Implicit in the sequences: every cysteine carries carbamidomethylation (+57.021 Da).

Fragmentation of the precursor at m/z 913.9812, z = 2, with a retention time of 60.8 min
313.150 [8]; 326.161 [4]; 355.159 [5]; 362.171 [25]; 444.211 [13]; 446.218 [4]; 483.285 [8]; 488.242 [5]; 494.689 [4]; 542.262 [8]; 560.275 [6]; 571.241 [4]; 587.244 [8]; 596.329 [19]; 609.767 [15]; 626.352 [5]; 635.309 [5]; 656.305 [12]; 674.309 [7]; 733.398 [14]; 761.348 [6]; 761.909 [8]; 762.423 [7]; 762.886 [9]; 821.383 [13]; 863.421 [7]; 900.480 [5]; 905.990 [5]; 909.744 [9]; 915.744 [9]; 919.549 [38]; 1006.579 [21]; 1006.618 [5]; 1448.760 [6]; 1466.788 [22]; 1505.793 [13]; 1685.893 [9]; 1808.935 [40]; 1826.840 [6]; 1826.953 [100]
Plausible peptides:
1) [Formyl]-LYGPTNFSPIINHVAR [90%]
Modified residues: formylation on the N-terminus
Theoretical neutral mass: 1825.9475 Da
Error: +0.2 ppm
Share of listed intensity explained: 59%
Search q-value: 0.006
Order not fixed by the main ion series: P4-T5, P9-I11, N12-R16
Fragment matches:
| m/z | ion |
|---|---|
| 313.150 | internal-PTN |
| 362.171 | b3 |
| 542.262 | b5-H2O |
| 560.275 | b5 |
| 596.329 | y5 |
| 656.305 | b6-H2O |
| 674.309 | b6 |
| 733.398 | y13++ |
| 761.909 | y14++ |
| 821.383 | b7 |
| 919.549 | y8 |
| 1006.579 | y9 |
| 1448.760 | y13-NH3 |
| 1505.793 | y14-NH3 |
| 1685.893 | y15 |
| 1826.953 | prec |

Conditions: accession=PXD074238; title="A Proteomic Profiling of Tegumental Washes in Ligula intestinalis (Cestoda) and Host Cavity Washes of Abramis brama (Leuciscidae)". The study characterises the host–parasite interface between Ligula intestinalis plerocercoids and their fish host, the common bream. Proteomes of tegumental washes from the parasite surface and of body cavity washes from infected and uninfected bream were compared, with each sample run in duplicate. Conditions of this sample: extract: PBS wash with protease inhibitors. The protease used was trypsin. Measured on timsTOF Pro.